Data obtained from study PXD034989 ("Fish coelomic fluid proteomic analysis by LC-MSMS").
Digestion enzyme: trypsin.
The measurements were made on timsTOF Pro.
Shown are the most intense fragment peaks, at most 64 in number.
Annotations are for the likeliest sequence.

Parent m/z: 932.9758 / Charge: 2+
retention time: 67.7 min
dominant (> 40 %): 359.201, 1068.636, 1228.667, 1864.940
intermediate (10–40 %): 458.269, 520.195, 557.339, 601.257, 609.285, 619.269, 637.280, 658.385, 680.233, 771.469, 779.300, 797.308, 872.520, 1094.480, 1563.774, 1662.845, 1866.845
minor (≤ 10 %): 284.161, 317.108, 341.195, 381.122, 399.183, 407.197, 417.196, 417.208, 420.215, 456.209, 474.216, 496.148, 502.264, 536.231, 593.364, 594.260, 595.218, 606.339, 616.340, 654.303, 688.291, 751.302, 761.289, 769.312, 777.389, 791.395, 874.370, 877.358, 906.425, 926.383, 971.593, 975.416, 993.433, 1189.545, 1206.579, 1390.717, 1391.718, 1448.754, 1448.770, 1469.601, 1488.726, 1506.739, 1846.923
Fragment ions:
| m/z | ion |
|---|---|
| 359.201 | y3+ |
| 458.269 | y4+ |
| 557.339 | y5+ |
| 658.385 | y6+ |
| 771.469 | y7+ |
| 872.520 | y8+ |
| 971.593 | y9+ |
| 1068.636 | y10+ |
| 1228.667 | y11+ |
| 1391.718 | y12+ |
| 1448.754 | y13+ |
| 1563.774 | y14+ |
| 1662.845 | y15+ |
| 417.196 | b4+ |
| 474.216 | b5+ |
| 637.280 | b6+ |
| 797.308 | b7+ |
| 993.433 | b9+ |
| 1094.480 | b10+ |
| 1506.739 | b14+ |
| 341.195 | y3-H2O+ |
| 284.161 | b3-H2O+ |
| 399.183 | b4-H2O+ |
| 456.209 | b5-H2O+ |
| 619.269 | b6-H2O+ |
| 779.300 | b7-H2O+ |
| 975.416 | b9-H2O+ |
| 1189.545 | b11-H2O+ |
| 1488.726 | b14-H2O+ |
| 609.285 | a6+ |
| 769.312 | a7+ |
| 1864.940 | precursor+ |
| 381.122 | internal GYC(+57.02) |
| 496.148 | internal DGYC(+57.02) |
Possible peptides: {"TTVDGYC(+57.02)PVTLTVVPSR": 0.99}
Modifications: carbamidomethylation on C7
Molecular formula: C81H133N21O27S
Calculated monoisotopic mass: 1863.9400 Da
Precursor mass error: -1.6 ppm
Bond coverage: 13 of 16
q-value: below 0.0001
Source protein: WAP four-disulfide core domain protein 2-like (LOC122134830, A0A9Q9VM26)
Residues: 30-46
Neutral mass: 1863.937 Da
Order taken from the database: P15-R17